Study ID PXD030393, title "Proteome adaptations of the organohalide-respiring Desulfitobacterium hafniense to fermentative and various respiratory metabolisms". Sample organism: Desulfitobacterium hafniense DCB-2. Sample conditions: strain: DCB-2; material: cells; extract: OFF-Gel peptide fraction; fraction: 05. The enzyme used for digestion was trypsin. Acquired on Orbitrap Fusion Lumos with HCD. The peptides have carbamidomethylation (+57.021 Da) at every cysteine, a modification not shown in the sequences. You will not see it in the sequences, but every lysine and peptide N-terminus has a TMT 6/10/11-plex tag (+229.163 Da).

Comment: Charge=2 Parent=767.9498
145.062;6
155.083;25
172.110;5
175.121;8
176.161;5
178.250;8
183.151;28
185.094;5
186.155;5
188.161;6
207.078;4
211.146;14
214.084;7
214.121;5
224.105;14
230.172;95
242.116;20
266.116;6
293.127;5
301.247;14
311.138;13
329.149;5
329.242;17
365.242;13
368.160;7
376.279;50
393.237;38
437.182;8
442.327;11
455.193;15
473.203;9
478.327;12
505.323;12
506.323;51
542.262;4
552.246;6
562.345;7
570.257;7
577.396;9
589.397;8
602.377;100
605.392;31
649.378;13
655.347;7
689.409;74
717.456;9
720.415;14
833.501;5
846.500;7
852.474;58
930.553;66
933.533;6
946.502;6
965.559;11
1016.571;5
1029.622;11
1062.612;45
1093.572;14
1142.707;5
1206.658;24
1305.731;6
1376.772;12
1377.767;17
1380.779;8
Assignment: VLFQESTLNVR - 90%
Mods: only the fixed ones
Formula: C66[13C]4H116N17[15N]O20
Monoisotopic mass: 1533.8718 Da
Mass error: +8.6 ppm
Bonds covered: 7 of 10
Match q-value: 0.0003
Species: Desulfitobacterium hafniense
Stretches of unproven order: T7-V10
Fragment matches: 175.121 -> y1; 230.172 -> whole tag; 301.247 -> a1; 329.242 -> b1; 442.327 -> b2; 589.397 -> b3; 717.456 -> b4; 846.500 -> b5; 933.533 -> b6; 946.502 -> y8; 1016.571 -> b7-18; 1093.572 -> y9; 1206.658 -> y10